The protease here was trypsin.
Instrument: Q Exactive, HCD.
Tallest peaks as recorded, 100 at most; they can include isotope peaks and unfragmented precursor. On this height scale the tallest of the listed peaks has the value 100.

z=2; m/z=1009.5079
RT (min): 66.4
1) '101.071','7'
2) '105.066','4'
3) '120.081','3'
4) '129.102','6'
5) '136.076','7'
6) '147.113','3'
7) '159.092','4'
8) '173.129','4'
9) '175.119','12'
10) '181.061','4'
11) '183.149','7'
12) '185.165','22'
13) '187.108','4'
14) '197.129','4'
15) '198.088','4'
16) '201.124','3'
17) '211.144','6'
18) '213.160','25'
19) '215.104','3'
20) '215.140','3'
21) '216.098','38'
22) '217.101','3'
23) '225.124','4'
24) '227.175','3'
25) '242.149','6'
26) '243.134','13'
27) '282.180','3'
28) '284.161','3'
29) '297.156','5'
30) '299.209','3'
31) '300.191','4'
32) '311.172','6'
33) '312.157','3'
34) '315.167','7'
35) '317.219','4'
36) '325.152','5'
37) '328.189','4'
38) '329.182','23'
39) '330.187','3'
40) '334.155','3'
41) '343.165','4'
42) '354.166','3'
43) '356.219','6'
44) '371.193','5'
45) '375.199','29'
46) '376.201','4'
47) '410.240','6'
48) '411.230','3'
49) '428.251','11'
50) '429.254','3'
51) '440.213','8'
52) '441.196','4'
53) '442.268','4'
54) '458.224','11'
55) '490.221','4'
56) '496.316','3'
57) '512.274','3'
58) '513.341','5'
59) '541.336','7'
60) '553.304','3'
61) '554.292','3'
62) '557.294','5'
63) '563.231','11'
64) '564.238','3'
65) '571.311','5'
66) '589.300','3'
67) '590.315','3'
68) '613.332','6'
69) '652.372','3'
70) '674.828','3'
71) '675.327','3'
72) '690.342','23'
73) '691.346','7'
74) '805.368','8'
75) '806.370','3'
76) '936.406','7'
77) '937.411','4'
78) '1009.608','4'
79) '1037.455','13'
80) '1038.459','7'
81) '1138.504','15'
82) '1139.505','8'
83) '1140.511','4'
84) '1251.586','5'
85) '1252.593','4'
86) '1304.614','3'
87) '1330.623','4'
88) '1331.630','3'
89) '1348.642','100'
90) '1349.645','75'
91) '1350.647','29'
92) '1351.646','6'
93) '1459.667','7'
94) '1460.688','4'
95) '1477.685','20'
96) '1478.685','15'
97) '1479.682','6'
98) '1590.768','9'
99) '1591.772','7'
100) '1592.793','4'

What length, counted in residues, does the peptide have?
18 residues.

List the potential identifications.
* LVSQLEPLTTMDTVDAER [99%]

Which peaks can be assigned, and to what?
y12 at 1348.642, y12 isotope at 1349.645, int(SQ) at 216.098, y3 at 375.199, y12 2nd isotope at 1350.647, b2 at 213.160, y6 at 690.342, int(SQL) at 329.182, a2 at 185.165, y13 at 1477.685, y10 at 1138.504, y13 isotope at 1478.685, int(LE) at 243.134, y9 at 1037.455, y1 at 175.119, b4 at 428.251, int(SQLE) at 458.224, y14 at 1590.768, y10 isotope at 1139.505, y7 at 805.368, y6 isotope at 691.346, Imm-Q at 101.071, y8 at 936.406, b5 at 541.336, y14 isotope at 1591.772, y9 isotope at 1038.459, int(PL-28) at 183.149, y13-18 at 1459.667, int(VSQ) at 315.167, b4-18 at 410.240, y12 3rd isotope at 1351.646, y13 2nd isotope at 1479.682, int(QL) at 242.149, int(SQL-18) at 311.172, int(PL) at 211.144, int(QLE) at 371.193, int(VSQ-18) at 297.156, y11 at 1251.586, a5 at 513.341, int(LT-18) at 197.129, y12-18 at 1330.623, y4 at 490.221, int(LE-18) at 225.124, y3 isotope at 376.201, b3 at 300.191, int(SQ-18) at 198.088, y11 isotope at 1252.593, int(TV-28) at 173.129, int(VS) at 187.108, y10 2nd isotope at 1140.511, y8 isotope at 937.411, y12-18 isotope at 1331.630, int(SQL) isotope at 330.187, int(TV) at 201.124, b3-18 at 282.180, y12^2 isotope at 675.327, y7 isotope at 806.370, int(SQ) isotope at 217.101, y5 at 589.300, y12^2 at 674.828, int(VD) at 215.104, b4 isotope at 429.254, int(LT) at 215.140, b6-18 at 652.372

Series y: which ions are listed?
y1, y3, y4, y5, y6, y7, y8, y9, y10, y11, y12, y13 and y14.

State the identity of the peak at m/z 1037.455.
m/z 1037.455 corresponds to y9, i.e. the last 9 residues (TMDTVDAER), charge 1+.

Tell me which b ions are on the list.
b2, b3, b4 and b5.